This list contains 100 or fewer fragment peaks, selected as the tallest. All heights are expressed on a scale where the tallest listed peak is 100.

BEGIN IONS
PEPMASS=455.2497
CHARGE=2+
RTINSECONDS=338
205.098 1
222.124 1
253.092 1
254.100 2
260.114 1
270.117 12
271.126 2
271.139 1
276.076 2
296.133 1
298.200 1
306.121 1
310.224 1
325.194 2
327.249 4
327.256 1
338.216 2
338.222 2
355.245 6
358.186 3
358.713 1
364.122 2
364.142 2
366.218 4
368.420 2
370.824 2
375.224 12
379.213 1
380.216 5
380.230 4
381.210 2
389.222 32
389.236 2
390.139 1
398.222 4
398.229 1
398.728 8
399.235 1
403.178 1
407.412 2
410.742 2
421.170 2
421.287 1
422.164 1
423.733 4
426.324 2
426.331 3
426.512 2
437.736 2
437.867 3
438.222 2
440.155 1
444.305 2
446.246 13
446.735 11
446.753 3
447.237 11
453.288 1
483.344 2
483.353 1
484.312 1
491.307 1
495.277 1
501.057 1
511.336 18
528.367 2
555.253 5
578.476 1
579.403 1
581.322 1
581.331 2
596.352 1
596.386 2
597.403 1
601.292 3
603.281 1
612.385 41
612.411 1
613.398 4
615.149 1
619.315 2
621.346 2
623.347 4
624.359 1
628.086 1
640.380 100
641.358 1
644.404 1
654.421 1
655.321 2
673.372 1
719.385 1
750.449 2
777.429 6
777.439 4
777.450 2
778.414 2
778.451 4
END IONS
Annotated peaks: b6 640.380, a6 612.385, b7++ 389.222, b5 511.336, precursor-H2O++ 446.246, y2 270.117, precursor-NH3++ isotope 447.237, precursor-NH3++ 446.735, b3 355.245, y5 555.253, b7-H2O++ 380.216, a3 327.249, b7 777.439, b6-NH3 623.347, a5 483.344, b3-NH3 338.216, y2-NH3 253.092
Proposed sequence: RVVVGEHN [90%]
Elemental formula: C38H64N14O12
Matched intensity: 62%
Bond coverage: 4 of 7
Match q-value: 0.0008
Protein match: Chymotrypsin-like elastase family member 1 (Cela1, Q91X79)
Species: Mus musculus
Observed mass: 908.485 Da
Stretches of unproven order: R1-V3, V4-G5

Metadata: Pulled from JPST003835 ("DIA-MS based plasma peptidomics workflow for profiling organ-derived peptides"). Sampled organism(s): Mus musculus. Experimental condition: material: pancreas; extract: endogenous peptide extract. Digestion: none; peptides measured without protease treatment. Instrument for these spectra: timsTOF HT.